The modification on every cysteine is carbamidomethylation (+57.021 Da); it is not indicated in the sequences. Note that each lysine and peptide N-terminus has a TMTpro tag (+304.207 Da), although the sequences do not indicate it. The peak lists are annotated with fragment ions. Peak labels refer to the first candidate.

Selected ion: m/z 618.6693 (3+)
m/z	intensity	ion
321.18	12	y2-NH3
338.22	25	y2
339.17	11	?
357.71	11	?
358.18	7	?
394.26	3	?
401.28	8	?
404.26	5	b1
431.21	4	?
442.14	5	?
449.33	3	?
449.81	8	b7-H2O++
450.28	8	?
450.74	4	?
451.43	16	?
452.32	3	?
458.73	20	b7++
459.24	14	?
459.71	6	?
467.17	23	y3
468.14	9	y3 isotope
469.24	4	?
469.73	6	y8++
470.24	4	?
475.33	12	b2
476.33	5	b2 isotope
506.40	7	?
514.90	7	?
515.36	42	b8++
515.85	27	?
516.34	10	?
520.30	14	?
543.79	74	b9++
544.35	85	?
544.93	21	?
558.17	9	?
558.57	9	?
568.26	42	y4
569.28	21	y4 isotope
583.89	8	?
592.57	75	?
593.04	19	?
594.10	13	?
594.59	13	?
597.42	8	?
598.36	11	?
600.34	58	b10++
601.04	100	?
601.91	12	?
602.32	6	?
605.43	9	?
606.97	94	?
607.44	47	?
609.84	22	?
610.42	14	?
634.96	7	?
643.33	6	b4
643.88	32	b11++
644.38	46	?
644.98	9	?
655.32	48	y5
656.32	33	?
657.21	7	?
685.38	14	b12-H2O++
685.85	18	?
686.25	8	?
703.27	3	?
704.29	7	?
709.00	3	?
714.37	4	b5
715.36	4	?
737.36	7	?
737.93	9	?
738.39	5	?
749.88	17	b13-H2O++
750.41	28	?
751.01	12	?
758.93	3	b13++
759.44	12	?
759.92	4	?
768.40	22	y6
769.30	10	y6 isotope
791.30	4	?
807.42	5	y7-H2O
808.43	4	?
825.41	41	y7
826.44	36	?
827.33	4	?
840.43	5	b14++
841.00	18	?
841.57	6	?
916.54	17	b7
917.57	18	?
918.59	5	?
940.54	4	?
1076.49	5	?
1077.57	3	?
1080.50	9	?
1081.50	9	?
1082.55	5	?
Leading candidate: VAPAASDLGLSTEYR
Posterior probability: 99%
Other candidates: none found
Mods: only the fixed ones
Formula: C75[13C]7H133N19[15N]2O27
Calculated mass: 1852.9855 Da
Precursor error: +0.3 ppm
From protein: Beta-galactosidase (KY5_6360c, A0A291QIJ0)
Protein positions: 773-787
Organism: Streptomyces formicae
Observed mass: 1852.986 Da
Residues whose order the peaks leave open: P3-A4, S6-D7

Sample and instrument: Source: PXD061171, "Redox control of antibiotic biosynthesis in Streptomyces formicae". The biological source of the sample is Streptomyces formicae. Recorded for this sample: material: whole-cell biomass; medium: SFM agar; time: 5 days growth. Proteolytic enzyme: trypsin. MS instrument: Orbitrap Eclipse | fragmentation: CID. Fragments were measured at unit resolution, so match them within 0.5 m/z.